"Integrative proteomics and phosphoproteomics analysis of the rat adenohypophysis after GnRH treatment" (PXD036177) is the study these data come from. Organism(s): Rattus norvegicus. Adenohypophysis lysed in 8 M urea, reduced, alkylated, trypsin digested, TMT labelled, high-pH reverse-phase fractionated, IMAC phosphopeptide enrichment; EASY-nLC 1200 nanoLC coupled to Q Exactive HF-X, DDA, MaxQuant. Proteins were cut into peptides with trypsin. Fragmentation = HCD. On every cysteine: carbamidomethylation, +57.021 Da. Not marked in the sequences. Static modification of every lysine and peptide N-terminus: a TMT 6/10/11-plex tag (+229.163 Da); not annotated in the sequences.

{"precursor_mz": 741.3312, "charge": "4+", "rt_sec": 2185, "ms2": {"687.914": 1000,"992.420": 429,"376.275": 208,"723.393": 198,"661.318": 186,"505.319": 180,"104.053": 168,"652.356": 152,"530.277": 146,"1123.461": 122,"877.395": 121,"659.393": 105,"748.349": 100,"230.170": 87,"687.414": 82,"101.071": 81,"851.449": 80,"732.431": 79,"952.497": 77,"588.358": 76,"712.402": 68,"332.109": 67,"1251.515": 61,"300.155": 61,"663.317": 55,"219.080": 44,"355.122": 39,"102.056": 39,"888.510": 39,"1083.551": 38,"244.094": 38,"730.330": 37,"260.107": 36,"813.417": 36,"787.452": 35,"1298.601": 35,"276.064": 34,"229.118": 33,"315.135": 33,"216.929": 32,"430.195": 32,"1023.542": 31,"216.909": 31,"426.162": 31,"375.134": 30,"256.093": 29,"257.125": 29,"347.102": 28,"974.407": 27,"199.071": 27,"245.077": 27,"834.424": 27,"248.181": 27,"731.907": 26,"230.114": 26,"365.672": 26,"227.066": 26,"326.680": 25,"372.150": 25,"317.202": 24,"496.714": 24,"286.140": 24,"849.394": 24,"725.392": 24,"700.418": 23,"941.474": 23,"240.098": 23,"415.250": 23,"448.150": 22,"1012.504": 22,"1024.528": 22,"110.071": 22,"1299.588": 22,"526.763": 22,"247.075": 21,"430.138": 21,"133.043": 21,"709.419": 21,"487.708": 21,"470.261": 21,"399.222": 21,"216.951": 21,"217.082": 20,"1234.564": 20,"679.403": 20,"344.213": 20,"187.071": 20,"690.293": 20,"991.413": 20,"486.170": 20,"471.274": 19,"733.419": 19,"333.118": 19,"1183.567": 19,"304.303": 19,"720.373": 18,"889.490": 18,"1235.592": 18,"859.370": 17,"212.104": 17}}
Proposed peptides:
* NADMSEDMQQDAVDCATQAM[Oxidation]EK, 0.99
Modified residues: oxidation on M20; Chemical formula: C111[13C]8H194N30[15N]2O47S4; Calculated mass: 2961.2866 Da; Mass error: +3.1 ppm; Share of listed intensity explained: 59%; Cleavages seen: 18 of 21; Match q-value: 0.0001; Protein match: Dynein light chain 2, cytoplasmic (Dynll2, Q78P75); Protein's organism: Rattus norvegicus; Measured neutral mass: 2961.296 Da
Matched peaks:
992.420 b7+
376.275 y1+
723.393 y4+
661.318 b4+
505.319 y2+
104.053 imm(M)
652.356 y3+
530.277 b3+
1123.461 b8+
877.395 b6+
659.393 y4-CH4SO+
748.349 b5+
230.170 cleaved tag
101.071 imm(Q)
851.449 y5+
952.497 y6+
588.358 y3-CH4SO+
332.109 int. SED
1251.515 b9+
219.080 int. MS
102.056 imm(E)
244.094 int. QD
260.107 int. MQ
787.452 y5-CH4SO+
1298.601 y9+
276.064 int. DC
1023.542 y7+
375.134 int. DMQ
257.125 int. QQ
347.102 int. DCA
974.407 b7-H2O+
199.071 int. SE-H2O
245.077 int. ED
834.424 y5-NH3+
230.114 int. TQ
227.066 int. ED-H2O
326.680 y3++
372.150 int. QQD
286.140 int. DAV
849.394 a6+
415.250 b2+
448.150 int. DCAT
247.075 int. DM
133.043 imm(C(cam))
217.082 int. SE
344.213 b1+
187.071 int. AD
1183.567 y8+
212.104 int. TQ-H2O